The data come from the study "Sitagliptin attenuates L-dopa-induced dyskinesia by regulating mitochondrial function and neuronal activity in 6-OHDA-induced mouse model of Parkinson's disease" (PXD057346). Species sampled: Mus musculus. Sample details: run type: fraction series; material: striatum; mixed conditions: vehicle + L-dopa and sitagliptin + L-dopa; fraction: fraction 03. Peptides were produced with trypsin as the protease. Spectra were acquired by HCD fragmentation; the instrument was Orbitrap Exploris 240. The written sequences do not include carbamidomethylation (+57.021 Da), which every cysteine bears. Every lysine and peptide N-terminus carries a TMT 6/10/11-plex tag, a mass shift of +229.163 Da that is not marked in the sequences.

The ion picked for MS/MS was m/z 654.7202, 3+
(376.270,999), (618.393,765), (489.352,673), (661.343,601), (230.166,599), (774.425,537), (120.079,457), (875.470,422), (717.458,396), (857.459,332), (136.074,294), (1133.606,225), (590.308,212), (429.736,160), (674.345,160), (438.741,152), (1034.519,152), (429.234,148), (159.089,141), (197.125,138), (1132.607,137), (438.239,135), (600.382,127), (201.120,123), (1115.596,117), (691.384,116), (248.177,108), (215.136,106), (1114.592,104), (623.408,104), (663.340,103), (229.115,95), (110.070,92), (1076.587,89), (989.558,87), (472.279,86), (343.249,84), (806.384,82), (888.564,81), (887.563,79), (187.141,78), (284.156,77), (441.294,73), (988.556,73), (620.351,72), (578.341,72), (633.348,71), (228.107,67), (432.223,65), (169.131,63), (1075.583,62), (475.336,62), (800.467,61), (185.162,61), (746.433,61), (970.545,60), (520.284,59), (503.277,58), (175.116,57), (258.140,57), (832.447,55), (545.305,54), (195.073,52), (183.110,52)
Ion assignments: 376.270 is y1 +K; 489.352 is y2 +I; 618.393 is y3 +E; 717.458 is y4 +V; 887.563 is y6 +GL; 343.249 is b1 +L; 503.277 is b2 +C; 590.308 is b3 +S; 661.343 is b4 +A; 774.425 is b5 +L; 875.470 is b6 +T; 988.556 is b7 +L; 1075.583 is b8 +S; 1132.607 is b9 +G; 600.382 is y3-H2O; 857.459 is b6-H2O; 970.545 is b7-H2O; 1114.592 is b9-H2O; 633.348 is a4; 746.433 is a5; 183.110 is int LS-H2O; 187.141 is int LT-CO; 197.125 is int LT-H2O; 201.120 is int LS; 215.136 is int LT; 229.115 is int VE; 258.140 is int LSG; 230.166 is cleaved tag; 888.564 is y6 iso1; 989.558 is b7 iso1; 1115.596 is b9-H2O iso1
Sequence: LCSALTLSGLVEIK, 0.99
PTMs: only the fixed ones
Theoretical neutral mass: 1961.1637 Da
Protein: Anamorsin (Ciapin1, Q8WTY4)
Residues whose order the peaks leave open: none